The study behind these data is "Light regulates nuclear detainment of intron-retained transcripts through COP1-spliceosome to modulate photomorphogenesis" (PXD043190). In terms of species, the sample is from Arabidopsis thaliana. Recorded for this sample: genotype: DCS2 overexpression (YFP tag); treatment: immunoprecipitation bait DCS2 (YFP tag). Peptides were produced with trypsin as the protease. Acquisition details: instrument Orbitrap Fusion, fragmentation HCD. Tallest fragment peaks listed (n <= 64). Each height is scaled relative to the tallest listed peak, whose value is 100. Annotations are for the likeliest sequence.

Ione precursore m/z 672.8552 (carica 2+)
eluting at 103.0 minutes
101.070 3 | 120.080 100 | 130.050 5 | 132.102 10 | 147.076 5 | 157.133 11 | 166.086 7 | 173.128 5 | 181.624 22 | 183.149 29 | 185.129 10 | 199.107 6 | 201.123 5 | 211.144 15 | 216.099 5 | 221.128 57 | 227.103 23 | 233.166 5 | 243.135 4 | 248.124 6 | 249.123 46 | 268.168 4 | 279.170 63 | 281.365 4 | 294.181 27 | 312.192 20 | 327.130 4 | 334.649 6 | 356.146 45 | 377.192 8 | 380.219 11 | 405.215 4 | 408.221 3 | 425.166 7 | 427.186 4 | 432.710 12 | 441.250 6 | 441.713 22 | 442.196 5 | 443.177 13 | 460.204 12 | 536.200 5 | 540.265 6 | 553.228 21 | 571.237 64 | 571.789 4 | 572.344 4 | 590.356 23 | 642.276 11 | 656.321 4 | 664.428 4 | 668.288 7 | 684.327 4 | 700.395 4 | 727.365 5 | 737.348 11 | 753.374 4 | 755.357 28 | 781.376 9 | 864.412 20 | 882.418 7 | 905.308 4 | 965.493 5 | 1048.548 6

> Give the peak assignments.
y1 +L at 132.102; y2 +F at 279.170; y3 +T at 380.219; y5 +PI at 590.356; b2 +LA at 185.129; b5 +PEE at 540.265; b7 +SQ at 755.357; b9 +PI at 965.493; y5-H2O at 572.344; b7-H2O at 737.348; a2 at 157.133; a7 at 727.365; int(PIT-H2O) at 294.181; int(PIT) at 312.192; int(PEE) at 356.146; int(APEE) at 427.186; int(ESQP) at 442.196; int(PEES) at 443.177; int(PEESQ) at 571.237; int(PEESQP) at 668.288; imm Q at 101.070; imm F at 120.080

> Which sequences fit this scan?
LAPEESQPITFL
Confidence: firm
Alternative assignments: none close

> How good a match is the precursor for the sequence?
The theoretical value, m/z 672.8559, yields a relative error of -1.1 ppm.

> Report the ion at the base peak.
mz=120.080; ion=imm F; description=the immonium ion of phenylalanine

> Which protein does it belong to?
Omega-6 fatty acid desaturase, chloroplastic (FAD6, P46312), residues 428 to 439.

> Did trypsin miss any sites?
The peptide contains none.